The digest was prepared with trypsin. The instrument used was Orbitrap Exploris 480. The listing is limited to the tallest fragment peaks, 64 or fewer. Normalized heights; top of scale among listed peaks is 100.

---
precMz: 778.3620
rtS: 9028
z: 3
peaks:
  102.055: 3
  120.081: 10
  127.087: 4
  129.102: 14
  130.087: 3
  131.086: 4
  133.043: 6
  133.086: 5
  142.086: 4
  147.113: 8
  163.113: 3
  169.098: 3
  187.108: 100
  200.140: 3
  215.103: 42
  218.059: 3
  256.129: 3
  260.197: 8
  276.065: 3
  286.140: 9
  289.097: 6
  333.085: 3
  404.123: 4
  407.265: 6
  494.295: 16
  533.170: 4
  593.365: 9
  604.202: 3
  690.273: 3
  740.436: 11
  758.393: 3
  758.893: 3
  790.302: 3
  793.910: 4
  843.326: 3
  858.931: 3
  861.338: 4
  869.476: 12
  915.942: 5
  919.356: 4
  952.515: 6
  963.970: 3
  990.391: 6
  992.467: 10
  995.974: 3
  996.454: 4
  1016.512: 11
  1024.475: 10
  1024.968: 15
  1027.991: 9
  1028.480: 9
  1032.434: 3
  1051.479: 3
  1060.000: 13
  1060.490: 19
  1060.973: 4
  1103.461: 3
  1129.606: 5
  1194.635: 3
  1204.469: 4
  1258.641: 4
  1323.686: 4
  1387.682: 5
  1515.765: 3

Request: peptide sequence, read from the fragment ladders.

From precursor m/z 778.3620 and charge 3+, the neutral mass comes to 2332.064 Da.

From the C-terminus, the y series, with water plus one proton (19.018) as its origin:
y1 147.113: +128.095 = K
y2 260.197: +113.084 = L/I
y3 407.265: +147.068 = F
y4 494.295: +87.030 = S
y5 593.365: +99.070 = V
y6 740.436: +147.071 = F
y7 869.476: +129.040 = E
y8 1016.512: +147.036 = M(+15.99)
y9 1129.606: +113.094 = L/I
y10 1258.641: +129.035 = E
y11 1387.682: +129.041 = E
y12 1515.765: +128.083 = K
Last y -> MH+ (whole peptide): 817.31 = a stretch that the mass alone does not identify

b ions, from the N-terminus, starting at a proton (1.007):
b2 215.103: +214.096 = a gap consistent with D + V
b3 286.140: +71.037 = A
b 1204.469: +918.329 = a stretch that the mass alone does not identify

Between the cleavages of b 286.140 and y 1515.765, by the precursor mass: 532.17 = a stretch that the mass alone does not identify

These steps get as far as [214.096]A[532.17]KEELM[Oxidation]EFVSFLK, leaving the gaps open. Any L could be I.

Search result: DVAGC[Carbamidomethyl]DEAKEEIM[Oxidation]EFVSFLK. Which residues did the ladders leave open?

- DV: calculated 214.095, observed 214.096
- GC[Carbamidomethyl]DEA: calculated 532.159, observed 532.17
Total: 2332.060 Da calculated, 2332.064 Da from the precursor.

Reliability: high, 99%
Marked peaks:
102.06 → immonium E
120.08 → immonium F
129.10 → y1-H2O
130.09 → y1-NH3
133.04 → immonium C(cam)
147.11 → y1
187.11 → a2
200.14 → internal-AK
215.10 → b2
218.06 → internal-GC[Carbamidomethyl]
260.20 → y2
276.07 → internal-C[Carbamidomethyl]D
286.14 → b3
289.10 → internal-AGC[Carbamidomethyl]
333.09 → internal-GC[Carbamidomethyl]D
404.12 → internal-AGC[Carbamidomethyl]D
407.27 → y3
494.30 → y4
593.37 → y5
740.44 → y6
758.39 → y12++
758.89 → y12++ isotope
793.91 → y13++
869.48 → y7
915.94 → y15++
952.52 → y8-CH4SO
992.47 → y17-CH4SO++
1016.51 → y8
1024.48 → y17++
1024.97 → y17++ isotope
1027.99 → y18-CH4SO++
1051.48 → y18-NH3++
1060.00 → y18++
1129.61 → y9
1194.64 → y10-CH4SO
1204.47 → b11
1258.64 → y10
1323.69 → y11-CH4SO
1387.68 → y11
1515.77 → y12